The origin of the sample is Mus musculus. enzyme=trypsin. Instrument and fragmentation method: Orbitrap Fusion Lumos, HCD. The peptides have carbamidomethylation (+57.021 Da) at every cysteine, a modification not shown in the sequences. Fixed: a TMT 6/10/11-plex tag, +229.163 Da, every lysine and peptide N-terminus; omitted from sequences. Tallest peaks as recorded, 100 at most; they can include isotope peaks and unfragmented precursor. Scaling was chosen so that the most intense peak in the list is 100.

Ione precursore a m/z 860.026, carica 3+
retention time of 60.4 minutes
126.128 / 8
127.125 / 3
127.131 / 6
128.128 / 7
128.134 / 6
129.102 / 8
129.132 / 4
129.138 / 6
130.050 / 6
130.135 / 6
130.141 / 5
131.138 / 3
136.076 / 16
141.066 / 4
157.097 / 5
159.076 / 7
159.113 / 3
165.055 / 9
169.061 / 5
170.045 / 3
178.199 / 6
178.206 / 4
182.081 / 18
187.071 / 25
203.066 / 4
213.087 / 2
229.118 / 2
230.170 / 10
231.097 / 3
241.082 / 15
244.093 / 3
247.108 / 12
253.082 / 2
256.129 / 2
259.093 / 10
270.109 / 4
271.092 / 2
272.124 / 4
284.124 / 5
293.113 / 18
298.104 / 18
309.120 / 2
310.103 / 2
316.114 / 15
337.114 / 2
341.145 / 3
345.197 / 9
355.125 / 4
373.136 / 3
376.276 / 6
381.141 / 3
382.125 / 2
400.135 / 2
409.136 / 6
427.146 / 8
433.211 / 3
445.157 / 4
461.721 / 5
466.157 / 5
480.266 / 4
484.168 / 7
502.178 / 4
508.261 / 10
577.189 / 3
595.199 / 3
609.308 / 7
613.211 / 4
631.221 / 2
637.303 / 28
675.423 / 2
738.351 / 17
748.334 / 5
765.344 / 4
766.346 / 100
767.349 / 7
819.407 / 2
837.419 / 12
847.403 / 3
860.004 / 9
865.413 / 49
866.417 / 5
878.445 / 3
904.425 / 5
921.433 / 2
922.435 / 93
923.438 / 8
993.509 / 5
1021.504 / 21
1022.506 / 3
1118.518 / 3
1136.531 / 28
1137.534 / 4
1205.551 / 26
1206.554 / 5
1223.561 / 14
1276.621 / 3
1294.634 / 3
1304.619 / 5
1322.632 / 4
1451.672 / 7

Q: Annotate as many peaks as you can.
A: 182.08 y1 +Y; 345.20 b1 +D; 508.26 b2 +Y; 637.30 b3 +E; 766.35 b4 +E; 865.41 b5 +V; 922.44 b6 +G; 1021.50 b7 +V; 1136.53 b8 +D; 1223.56 b9 +S; 1322.63 b10 +V; 1451.67 b11 +E; 293.11 y2-H2O; 748.33 b4-H2O; 847.40 b5-H2O; 904.43 b6-H2O; 1118.52 b8-H2O; 1205.55 b9-H2O; 1304.62 b10-H2O; 480.27 a2; 609.31 a3; 738.35 a4; 837.42 a5; 993.51 a7; 1294.63 a10; 129.10 internal VG-CO; 157.10 internal VG; 159.08 internal EG-CO; 169.06 internal EG-H2O; 187.07 internal EG; 203.07 internal DS; 229.12 internal EV; 231.10 internal EE-CO; 241.08 internal EE-H2O; 244.09 internal GEG; 259.09 internal EE; 272.12 internal GVD; 298.10 internal EGE-H2O; 316.11 internal EGE; 373.14 internal EGEG; 445.16 internal EGEE; 136.08 imm. Y; 230.17 tag ion; 126.13 tag reporter; 127.13 tag reporter; 127.13 tag reporter; 128.13 tag reporter; 128.13 tag reporter; 129.13 tag reporter; 129.14 tag reporter; 130.14 tag reporter; 130.14 tag reporter; 131.14 tag reporter; 767.35 b4 13C; 866.42 b5 13C; 923.44 b6 13C; 1022.51 b7 13C; 1137.53 b8 13C; 1206.55 b9-H2O 13C

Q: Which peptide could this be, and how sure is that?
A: DYEEVGVDSVEGEGEEEGEEY (confident)

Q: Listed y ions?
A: y1.